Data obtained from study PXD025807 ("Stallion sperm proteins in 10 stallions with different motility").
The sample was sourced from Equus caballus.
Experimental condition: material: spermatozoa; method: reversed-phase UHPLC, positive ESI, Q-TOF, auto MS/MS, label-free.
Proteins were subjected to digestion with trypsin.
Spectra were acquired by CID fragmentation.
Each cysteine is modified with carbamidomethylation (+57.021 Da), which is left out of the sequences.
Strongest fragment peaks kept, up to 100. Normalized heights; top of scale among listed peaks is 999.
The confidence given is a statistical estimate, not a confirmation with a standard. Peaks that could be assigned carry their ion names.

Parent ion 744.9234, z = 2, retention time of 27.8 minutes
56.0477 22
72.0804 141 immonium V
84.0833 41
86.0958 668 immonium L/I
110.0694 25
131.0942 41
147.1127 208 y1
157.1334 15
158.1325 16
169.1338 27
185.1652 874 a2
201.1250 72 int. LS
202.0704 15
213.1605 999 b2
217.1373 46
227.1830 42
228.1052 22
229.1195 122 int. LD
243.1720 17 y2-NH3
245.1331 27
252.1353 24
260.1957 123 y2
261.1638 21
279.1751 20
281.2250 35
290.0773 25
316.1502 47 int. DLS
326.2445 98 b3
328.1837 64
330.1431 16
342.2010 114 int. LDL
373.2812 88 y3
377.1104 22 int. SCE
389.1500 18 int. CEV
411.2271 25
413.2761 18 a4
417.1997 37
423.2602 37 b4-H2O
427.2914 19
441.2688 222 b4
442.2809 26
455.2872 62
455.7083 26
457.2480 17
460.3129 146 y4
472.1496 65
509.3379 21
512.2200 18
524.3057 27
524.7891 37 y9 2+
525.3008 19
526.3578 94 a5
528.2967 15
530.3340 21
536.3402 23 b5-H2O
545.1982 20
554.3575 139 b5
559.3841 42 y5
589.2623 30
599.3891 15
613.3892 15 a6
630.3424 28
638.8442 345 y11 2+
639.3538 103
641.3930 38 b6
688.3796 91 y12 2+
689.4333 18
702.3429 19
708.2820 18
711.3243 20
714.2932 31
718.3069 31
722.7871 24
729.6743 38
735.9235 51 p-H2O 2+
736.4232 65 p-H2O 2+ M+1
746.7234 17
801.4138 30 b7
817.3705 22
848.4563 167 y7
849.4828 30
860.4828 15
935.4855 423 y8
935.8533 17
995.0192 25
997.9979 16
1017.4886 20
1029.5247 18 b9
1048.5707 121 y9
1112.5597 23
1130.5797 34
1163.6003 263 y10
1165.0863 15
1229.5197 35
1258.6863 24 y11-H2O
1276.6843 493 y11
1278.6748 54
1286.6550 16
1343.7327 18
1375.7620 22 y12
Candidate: LVLDLSCEVSLLK [0.99]
Mods: only the fixed ones
Formula: C66H117N15O21S
Calculated monoisotopic mass: 1487.8269 Da
Explained intensity: 79%
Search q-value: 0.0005
Source protein: Zona pellucida binding protein (ZPBP, A0A3Q2GWC0)
Residues: 333-345
Order not shown by the fragments: none